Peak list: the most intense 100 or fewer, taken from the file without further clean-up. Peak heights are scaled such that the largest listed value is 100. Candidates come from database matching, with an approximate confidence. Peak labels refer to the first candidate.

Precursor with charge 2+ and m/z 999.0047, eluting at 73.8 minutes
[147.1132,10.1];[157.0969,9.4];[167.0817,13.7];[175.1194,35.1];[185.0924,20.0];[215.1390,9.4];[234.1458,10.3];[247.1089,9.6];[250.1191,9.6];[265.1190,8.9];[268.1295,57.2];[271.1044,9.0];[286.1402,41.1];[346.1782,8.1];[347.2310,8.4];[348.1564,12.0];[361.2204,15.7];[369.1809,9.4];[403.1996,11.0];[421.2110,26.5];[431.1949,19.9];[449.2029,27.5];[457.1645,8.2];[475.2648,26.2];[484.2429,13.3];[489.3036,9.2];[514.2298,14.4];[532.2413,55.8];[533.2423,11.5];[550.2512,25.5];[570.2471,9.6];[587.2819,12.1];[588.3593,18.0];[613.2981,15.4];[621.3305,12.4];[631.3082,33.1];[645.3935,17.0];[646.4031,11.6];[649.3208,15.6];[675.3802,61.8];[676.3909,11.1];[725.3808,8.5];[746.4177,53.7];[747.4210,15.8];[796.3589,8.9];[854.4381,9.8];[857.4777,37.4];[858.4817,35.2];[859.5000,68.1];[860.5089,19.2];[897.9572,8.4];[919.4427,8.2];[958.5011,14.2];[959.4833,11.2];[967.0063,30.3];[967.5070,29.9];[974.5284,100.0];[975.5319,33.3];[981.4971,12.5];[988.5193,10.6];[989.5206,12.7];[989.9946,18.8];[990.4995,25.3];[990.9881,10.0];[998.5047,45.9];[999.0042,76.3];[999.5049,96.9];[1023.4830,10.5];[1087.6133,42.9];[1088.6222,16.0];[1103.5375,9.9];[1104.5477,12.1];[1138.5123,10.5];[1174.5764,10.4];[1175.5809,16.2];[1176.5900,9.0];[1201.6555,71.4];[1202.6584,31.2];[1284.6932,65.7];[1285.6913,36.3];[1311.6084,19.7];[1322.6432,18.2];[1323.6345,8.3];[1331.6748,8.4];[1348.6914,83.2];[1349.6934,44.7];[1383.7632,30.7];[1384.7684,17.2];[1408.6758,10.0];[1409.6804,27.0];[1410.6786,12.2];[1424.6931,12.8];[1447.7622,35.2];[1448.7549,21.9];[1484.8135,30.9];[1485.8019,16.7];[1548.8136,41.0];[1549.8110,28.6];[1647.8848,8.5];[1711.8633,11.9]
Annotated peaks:
y1 175.12
y3 361.22
y4 475.26
y6 675.38
y7 746.42
y8 859.50
y9 974.53
y10 1087.61
y11 1201.66
y12 1348.69
y13 1447.76
y14 1548.81
y15 1711.86
b2 185.09
b3 286.14
b4 449.20
b5 550.25
b6 649.32
b7 796.36
b9 1023.48
b10 1138.51
b12 1322.64
y12-CH4SO 1284.69
y12-NH3 1331.67
y13-CH4SO 1383.76
y14-CH4SO 1484.81
y15-CH4SO 1647.88
y16-H2O^2 897.96
b2-H2O 167.08
b3-H2O 268.13
b4-H2O 431.19
b5-H2O 532.24
b6-H2O 631.31
b9-CH4SO 959.48
a2 157.10
a4 421.21
a6 621.33
parent-CH4SO^2 967.01
parent-H2O^2 989.99
parent-NH3^2 990.50
parent^2 999.00
internal TY-H2O 247.11
internal TY 265.12
b5-H2O iso1 533.24
y7 iso1 747.42
y8 iso1 860.51
parent-CH4SO^2 iso1 967.51
y9 iso1 975.53
parent^2 iso1 999.50
y10 iso1 1088.62
y11 iso1 1202.66
y12-CH4SO iso1 1285.69
y12 iso1 1349.69
y13-CH4SO iso1 1384.77
y13 iso1 1448.75
y14 iso1 1549.81
Candidate peptides:
1) PSTYTVM[+15.9949]NLDLASLNSVR (99%)
Modified residues: oxidation on M7; Elemental formula: C85H141N23O30S; Monoisotopic mass: 1995.9935 Da; Precursor error: +0.7 ppm; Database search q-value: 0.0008; From protein: protochlorophyllide reductase (POR, D8LBZ8); Protein positions: 138-155; Species: Ectocarpus siliculosus; Residues the ladder does not order: P1-S2, S13-L14, S16-V17

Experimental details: This one is from Ectocarpus siliculosus. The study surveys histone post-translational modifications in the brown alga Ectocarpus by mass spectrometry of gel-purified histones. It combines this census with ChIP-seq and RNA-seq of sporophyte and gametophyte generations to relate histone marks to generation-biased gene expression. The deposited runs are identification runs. Experimental condition: strain: Ec32; material: histones from isolated nuclei; extract: acid-extracted histones, SDS-PAGE gel band, protease digest. Enzyme used for proteolysis: trypsin. Acquired on Q Exactive HF-X with HCD.